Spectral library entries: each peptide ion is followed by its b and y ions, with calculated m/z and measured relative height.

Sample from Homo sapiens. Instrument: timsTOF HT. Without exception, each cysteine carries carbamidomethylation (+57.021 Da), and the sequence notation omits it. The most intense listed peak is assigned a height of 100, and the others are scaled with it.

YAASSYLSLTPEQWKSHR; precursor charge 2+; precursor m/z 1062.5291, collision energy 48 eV
312.178 32 y2+
399.210 91 y3+
480.209 26 b5+
643.272 51 b6+
713.384 40 y5+
756.356 34 b7+
843.388 29 b8+
970.485 100 y7+
1057.520 32 b10+
1067.538 57 y8+
1168.586 54 y9+
1281.670 44 y10+
1368.702 25 y11+

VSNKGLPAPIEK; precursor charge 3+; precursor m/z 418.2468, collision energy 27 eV
243.650 100 y4++
276.155 44 y2+
327.695 91 y6++
429.246 31 b4+
486.292 86 y4+
553.814 20 b11++
557.329 83 y5+
599.351 83 b6+
654.382 32 y6+
767.466 60 y7+

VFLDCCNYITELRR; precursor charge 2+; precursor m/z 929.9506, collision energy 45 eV
444.304 89 y3+
573.347 41 y4+
674.394 86 y5+
950.542 100 y7+
1286.554 59 b10+

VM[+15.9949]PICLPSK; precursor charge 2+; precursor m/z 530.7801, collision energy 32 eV
234.145 8 y2+
247.111 24 b2+
331.198 45 y3+
344.164 8 b3+
444.282 12 y4+
604.312 26 y5+
717.396 19 y6+
814.449 100 y7+
961.485 10 y8+

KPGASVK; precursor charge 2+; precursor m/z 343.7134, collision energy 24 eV
333.213 100 y3+
354.214 42 b4+
404.250 66 y4+
441.246 43 b5+
461.272 100 y5+
540.314 44 b6+
558.325 82 y6+

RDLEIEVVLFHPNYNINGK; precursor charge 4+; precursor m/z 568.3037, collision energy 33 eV
204.134 68 y2+
273.156 83 y5++
318.177 52 y3+
385.219 55 b3+
514.262 84 b4+
528.765 63 y9++
545.304 43 y5+
602.299 74 y10++
627.346 100 b5+
658.841 55 y11++
708.367 25 y6+
708.375 87 y12++
756.389 100 b6+
855.457 63 b7+
919.463 30 y8+
920.473 35 b15++
954.525 32 b8+
1056.522 42 y9+
1203.591 42 y10+

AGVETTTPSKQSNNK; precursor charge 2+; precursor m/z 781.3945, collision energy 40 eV
458.225 42 b5+
462.231 38 y4+
590.289 39 y5+
660.320 100 b7+
805.416 43 y7+
902.469 69 y8+
972.500 42 b10+
1003.517 33 y9+
1104.564 29 y10+
1187.590 53 b12+
1205.612 55 y11+
1334.655 33 y12+

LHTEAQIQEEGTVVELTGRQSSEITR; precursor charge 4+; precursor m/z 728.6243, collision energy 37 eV
251.150 20 b2+
276.167 23 y2+
340.672 23 b6++
352.198 18 b3+
389.251 21 y3+
397.214 56 b7++
461.243 12 b8++
481.241 12 b4+
517.273 24 y9++
525.764 29 b9++
552.278 32 b5+
567.797 14 y10++
590.286 30 b10++
605.325 31 y5+
618.796 29 b11++
624.339 38 y11++
669.320 32 b12++
680.336 60 b6+
688.860 37 y12++
692.357 13 y6+
738.394 100 y13++
768.389 12 b14++
787.928 31 y14++
793.420 43 b7+
820.416 34 y7+
832.910 19 b15++
838.452 42 y15++
866.963 55 y16++
921.479 31 b8+
931.484 36 y17++
976.517 20 y8+
996.006 51 y18++
1033.538 20 y9+
1046.537 29 b19++
1050.521 19 b9+
1060.035 16 y19++
1116.577 25 y20++
1134.586 11 y10+
1180.606 22 y21++
1236.585 16 b11+

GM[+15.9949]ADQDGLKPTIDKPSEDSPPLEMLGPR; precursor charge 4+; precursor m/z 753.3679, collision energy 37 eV
329.193 48 y3+
442.277 45 y4+
456.752 58 y8++
505.279 100 y9++
573.318 78 y5+
606.308 23 y11++
702.360 24 y6+
762.872 34 y14++
804.319 28 b8+
815.444 58 y7+
826.919 46 y15++
884.433 61 y16++
912.497 70 y8+
940.975 40 y17++
957.941 58 b18++
1001.457 40 b19++
1009.550 62 y9+
1029.467 51 b10+
1040.025 24 y19++
1096.582 36 y10+
1098.510 20 b21++
1104.073 14 y20++
1189.125 21 y22++
1211.609 53 y11+
1219.573 83 b23++
1246.639 21 y23++

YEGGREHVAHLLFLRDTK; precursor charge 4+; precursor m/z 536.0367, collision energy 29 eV
293.113 40 b2+
390.224 66 y6++
446.766 35 y7++
519.289 64 y4+
568.765 94 b10++
571.838 100 y9++
607.356 70 y10++
625.307 27 b11++
632.373 40 y5+
755.383 69 b13++
779.441 22 y6+
789.941 60 y13++
829.359 46 b7+
892.525 29 y7+
928.427 35 b8+
1005.609 25 y8+

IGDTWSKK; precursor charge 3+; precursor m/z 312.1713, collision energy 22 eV
275.208 53 y2+
325.187 62 y5++
362.240 100 y3+
411.211 72 y7++
548.319 71 y4+
649.367 60 y5+